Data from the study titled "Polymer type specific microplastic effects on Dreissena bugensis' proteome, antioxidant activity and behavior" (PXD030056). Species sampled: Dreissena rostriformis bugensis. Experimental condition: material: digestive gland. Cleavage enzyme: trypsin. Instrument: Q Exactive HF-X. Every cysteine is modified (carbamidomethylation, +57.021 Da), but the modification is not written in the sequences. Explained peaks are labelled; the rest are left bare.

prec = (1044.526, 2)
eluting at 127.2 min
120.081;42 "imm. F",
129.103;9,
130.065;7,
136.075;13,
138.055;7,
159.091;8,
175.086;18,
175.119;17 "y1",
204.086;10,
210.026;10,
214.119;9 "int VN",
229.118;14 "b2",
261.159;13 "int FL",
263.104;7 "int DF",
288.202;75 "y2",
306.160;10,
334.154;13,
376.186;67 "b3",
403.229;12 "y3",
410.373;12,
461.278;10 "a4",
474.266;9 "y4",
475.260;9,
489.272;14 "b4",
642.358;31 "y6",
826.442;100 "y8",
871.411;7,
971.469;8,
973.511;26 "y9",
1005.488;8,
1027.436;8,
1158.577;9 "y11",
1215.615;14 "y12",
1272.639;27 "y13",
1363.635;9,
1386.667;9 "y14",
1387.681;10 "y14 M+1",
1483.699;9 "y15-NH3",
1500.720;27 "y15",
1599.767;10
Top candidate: LDFLVNNGGGQFPSPAADIR - 99%
Mods: none
Molecular formula: C93H142N26O29
Theoretical neutral mass: 2087.0436 Da
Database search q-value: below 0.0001
Protein: Peroxisomal trans-2-enoyl-CoA reductase (DPMN_075365, A0A9D3YKC5)
Position in protein: 102-121
Neutral mass: 2087.037 Da
Stretches of unproven order: L1-D2, G10-Q11, P13-S14, P15-A16